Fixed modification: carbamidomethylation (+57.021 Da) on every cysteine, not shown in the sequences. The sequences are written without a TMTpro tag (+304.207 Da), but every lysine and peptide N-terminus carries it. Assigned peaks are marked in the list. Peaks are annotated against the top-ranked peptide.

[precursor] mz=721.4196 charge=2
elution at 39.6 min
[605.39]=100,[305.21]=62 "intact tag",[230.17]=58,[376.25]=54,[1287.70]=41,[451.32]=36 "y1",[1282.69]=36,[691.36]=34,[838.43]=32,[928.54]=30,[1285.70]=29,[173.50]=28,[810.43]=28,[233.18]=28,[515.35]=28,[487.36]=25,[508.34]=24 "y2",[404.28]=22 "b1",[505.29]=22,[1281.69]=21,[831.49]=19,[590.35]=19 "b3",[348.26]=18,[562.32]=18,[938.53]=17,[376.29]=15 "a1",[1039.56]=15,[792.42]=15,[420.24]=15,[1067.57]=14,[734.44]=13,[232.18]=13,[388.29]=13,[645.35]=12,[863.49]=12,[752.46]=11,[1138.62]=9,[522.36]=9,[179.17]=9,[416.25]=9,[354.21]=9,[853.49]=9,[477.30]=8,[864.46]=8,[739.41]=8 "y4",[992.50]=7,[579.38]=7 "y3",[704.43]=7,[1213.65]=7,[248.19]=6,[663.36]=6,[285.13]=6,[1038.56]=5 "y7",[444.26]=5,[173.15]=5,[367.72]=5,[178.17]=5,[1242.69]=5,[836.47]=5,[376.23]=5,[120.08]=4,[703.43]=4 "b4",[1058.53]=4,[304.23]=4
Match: VGELCAGK
Conf.: probable, 90%
PTMs: only the fixed ones
Molecular formula: C50[13C]14H110N12[15N]4O18S
Theoretical neutral mass: 1440.8256 Da
Error: -0.6 ppm
Bond coverage: 6 of 7
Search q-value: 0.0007
Source protein: Vinculin (Vcl, P85972)
Species: Rattus norvegicus
Neutral mass: 1440.825 Da
Order not shown by the fragments: G2-E3

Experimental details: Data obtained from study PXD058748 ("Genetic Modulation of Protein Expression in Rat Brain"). This one is from Rattus norvegicus. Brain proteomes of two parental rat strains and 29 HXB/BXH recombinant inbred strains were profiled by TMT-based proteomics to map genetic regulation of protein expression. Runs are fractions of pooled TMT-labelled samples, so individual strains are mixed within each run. Experimental condition: material: whole brain. Protein cleavage by trypsin. Measured on Orbitrap Fusion (HCD).